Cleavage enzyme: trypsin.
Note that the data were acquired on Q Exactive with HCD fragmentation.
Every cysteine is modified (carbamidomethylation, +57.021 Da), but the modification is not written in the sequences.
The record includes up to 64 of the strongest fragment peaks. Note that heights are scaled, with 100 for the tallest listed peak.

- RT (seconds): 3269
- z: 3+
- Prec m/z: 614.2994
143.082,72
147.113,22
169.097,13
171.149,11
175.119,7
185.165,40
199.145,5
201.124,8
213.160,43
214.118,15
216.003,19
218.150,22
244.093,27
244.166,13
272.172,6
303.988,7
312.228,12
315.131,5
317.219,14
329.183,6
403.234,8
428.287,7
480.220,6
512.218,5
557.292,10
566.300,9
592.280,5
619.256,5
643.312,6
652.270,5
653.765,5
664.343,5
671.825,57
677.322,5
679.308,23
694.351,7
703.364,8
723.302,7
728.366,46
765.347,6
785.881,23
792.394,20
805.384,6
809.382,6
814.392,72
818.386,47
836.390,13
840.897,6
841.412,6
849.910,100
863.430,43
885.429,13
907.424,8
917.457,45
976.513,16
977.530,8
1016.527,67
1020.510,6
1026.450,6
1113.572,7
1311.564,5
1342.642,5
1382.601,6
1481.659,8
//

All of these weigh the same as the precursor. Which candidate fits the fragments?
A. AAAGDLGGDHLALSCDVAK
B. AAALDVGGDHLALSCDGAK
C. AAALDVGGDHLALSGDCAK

The answer is AAAGDLGGDHLALSCDVAK, option A.

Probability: 99%
Assigned peaks: y17++ 849.910 | y16++ 814.392 | b2+ 143.082 | y13++ 671.825 | y14++ 728.366 | y8+ 863.430 | internal AGD 244.093 | y6+ 679.308 | y15++ 785.881 | y2+ 218.150 | y1+ 147.113 | y7+ 792.394 | y9+ 976.513 | b3+ 214.118 | y3+ 317.219 | y18++ 885.429 | y10++ 557.292 | y2-NH3+ 201.124 | y10+ 1113.572 | y12++ 643.312 | y17-H2O++ 840.897 | y16-H2O++ 805.384 | y13+ 1342.642 | y5+ 592.280 | internal AAGD 315.131
Likely interfering peptide: LVVVDENDVVK/2 at m/z 614.84, with b2+ 213.160 | b3+ 312.228 | y6+ 703.364 | y7+ 818.386 | y8+ 917.457 | y9+ 1016.527